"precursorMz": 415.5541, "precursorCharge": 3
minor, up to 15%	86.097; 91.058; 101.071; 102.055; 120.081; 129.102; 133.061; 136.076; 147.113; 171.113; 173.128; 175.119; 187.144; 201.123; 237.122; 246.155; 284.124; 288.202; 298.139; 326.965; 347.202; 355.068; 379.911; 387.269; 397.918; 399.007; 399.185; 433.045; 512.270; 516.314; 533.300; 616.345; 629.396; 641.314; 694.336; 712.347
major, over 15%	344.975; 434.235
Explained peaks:
y1 175.119
y2 246.155
y3 347.202
y4 434.235
y5 533.300
b4 399.185
b5 512.270
b6 641.314
b7 712.347
b7-H2O 694.336
a2 171.113
internal PEA 298.139
Imm-L/I 86.097
Imm-E 102.055
Interpretation: TPEALEAVSTAR
Assignment confidence: 99%
Modifications: none
Molecular formula: C52H89N15O20
Precursor error: -0.3 ppm
Share of listed intensity explained: 22%
Neutral mass: 1243.640 Da

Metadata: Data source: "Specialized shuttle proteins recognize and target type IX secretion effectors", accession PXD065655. Species: Flavobacterium johnsoniae. Experimental condition: strain: CJ1827 (streptomycin-resistant derivative of ATCC 17061); material: cell lysate; medium: Casitone Yeast Extract (CYE); extract: anti-GFP co-immunoprecipitation after DSSO cross-linking. The digest was prepared with trypsin. The measurements were made on Q Exactive Plus. Fragment peaks have been charge-reduced to 1+ wherever their charge could be determined.